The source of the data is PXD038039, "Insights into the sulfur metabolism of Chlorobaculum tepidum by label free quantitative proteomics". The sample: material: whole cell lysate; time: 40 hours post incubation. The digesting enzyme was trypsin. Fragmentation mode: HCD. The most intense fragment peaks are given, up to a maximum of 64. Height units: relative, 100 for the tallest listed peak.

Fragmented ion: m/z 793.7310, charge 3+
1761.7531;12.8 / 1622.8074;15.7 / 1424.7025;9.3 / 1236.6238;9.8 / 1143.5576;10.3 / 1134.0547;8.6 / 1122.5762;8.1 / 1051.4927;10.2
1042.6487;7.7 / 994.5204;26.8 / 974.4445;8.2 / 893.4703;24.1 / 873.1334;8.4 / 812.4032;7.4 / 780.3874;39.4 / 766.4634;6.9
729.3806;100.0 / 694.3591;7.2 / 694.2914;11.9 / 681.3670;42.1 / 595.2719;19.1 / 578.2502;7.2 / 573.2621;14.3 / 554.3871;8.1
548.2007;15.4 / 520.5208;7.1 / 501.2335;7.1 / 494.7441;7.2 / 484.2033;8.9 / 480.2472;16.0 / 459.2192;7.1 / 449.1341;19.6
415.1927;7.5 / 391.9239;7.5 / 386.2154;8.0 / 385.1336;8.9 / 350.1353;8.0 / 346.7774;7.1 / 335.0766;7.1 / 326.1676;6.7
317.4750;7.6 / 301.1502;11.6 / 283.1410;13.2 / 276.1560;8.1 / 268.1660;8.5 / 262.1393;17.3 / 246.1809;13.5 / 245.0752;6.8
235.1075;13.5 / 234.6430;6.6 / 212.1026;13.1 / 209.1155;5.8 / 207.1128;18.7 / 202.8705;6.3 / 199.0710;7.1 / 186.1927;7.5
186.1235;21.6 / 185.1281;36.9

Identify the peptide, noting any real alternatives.
LATGDGKNPTSTNQTLGKDFADK
Confidence: 0.99

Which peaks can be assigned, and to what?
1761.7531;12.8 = n/a / 1622.8074;15.7 = y15 / 1424.7025;9.3 = y13 / 1236.6238;9.8 = y11 / 1143.5576;10.3 = b12 / 1134.0547;8.6 = n/a / 1122.5762;8.1 = y10 / 1051.4927;10.2 = n/a
1042.6487;7.7 = n/a / 994.5204;26.8 = y9 / 974.4445;8.2 = n/a / 893.4703;24.1 = y8 / 873.1334;8.4 = n/a / 812.4032;7.4 = n/a / 780.3874;39.4 = y7 / 766.4634;6.9 = n/a
729.3806;100.0 = n/a / 694.3591;7.2 = n/a / 694.2914;11.9 = n/a / 681.3670;42.1 = n/a / 595.2719;19.1 = y5 / 578.2502;7.2 = y5-NH3 / 573.2621;14.3 = n/a / 554.3871;8.1 = n/a
548.2007;15.4 = n/a / 520.5208;7.1 = n/a / 501.2335;7.1 = int(PTSTN) / 494.7441;7.2 = n/a / 484.2033;8.9 = n/a / 480.2472;16.0 = y4 / 459.2192;7.1 = n/a / 449.1341;19.6 = n/a
415.1927;7.5 = int(DGKN) / 391.9239;7.5 = n/a / 386.2154;8.0 = n/a / 385.1336;8.9 = n/a / 350.1353;8.0 = n/a / 346.7774;7.1 = n/a / 335.0766;7.1 = n/a / 326.1676;6.7 = n/a
317.4750;7.6 = n/a / 301.1502;11.6 = int(DGK) / 283.1410;13.2 = n/a / 276.1560;8.1 = n/a / 268.1660;8.5 = b3-H2O / 262.1393;17.3 = y2 / 246.1809;13.5 = n/a / 245.0752;6.8 = n/a
235.1075;13.5 = n/a / 234.6430;6.6 = n/a / 212.1026;13.1 = n/a / 209.1155;5.8 = n/a / 207.1128;18.7 = n/a / 202.8705;6.3 = n/a / 199.0710;7.1 = n/a / 186.1927;7.5 = n/a
186.1235;21.6 = n/a / 185.1281;36.9 = b2

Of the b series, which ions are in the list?
b2 and b12.

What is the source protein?
Porin domain-containing protein (CT0893, Q8KE01), residues 98 to 120.

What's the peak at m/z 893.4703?
Assignment for m/z 893.4703: y8, i.e. the last 8 residues (LGKDFADK), charge 1+.